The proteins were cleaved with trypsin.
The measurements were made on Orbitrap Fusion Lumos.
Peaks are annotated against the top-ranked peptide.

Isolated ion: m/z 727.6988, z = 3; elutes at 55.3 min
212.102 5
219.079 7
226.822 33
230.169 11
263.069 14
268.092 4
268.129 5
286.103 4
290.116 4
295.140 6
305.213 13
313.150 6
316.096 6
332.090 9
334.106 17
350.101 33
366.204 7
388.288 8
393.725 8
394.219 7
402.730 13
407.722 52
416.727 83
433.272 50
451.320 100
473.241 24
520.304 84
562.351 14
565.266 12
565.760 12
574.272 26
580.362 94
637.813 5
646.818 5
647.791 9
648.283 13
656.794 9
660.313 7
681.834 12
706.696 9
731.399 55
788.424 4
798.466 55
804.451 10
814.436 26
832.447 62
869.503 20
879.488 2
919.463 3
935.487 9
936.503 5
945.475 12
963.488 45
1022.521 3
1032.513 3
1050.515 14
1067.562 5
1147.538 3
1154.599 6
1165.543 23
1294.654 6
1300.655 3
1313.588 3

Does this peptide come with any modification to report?
Yes. The peptide carries the following: a TMTpro tag on the N-terminus, oxidation on M9 and a TMTpro tag on K14.

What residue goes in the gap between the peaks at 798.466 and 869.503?
gap=71.037; residue=alanine (A); residue mass=71.037

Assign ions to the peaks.
451.320 y1; 580.362 y2; 798.466 y4; 869.503 y5; 433.272 b1; 520.304 b2; 731.399 b4; 832.447 b5; 963.488 b6; 1050.515 b7; 1165.543 b8; 562.351 y2-H2O; 1067.562 y7-CH4SO; 1154.599 y8-CH4SO; 814.436 b5-H2O; 945.475 b6-H2O; 1032.513 b7-H2O; 1147.538 b8-H2O; 804.451 a5; 935.487 a6; 1022.521 a7; 212.102 internal PN; 219.079 internal MS; 263.069 internal DM(ox); 290.116 internal M(ox)AA; 295.140 internal PNT-H2O; 313.150 internal PNT; 316.096 internal MSD-H2O; 332.090 internal SDM(ox)-H2O; 334.106 internal MSD; 350.101 internal SDM(ox); 305.213 tag ion

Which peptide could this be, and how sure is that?
  (tmtpro)-QSPNTMSDM(ox)AAFEK(tmtpro) [0.99]

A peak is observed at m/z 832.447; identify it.
The signal at m/z 832.447 corresponds to b5, namely the first 5 residues (QSPNT), charge 1+.

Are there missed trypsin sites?
None.

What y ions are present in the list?
y1, y2, y4 and y5.

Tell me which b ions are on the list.
b1, b2, b4, b5, b6, b7 and b8.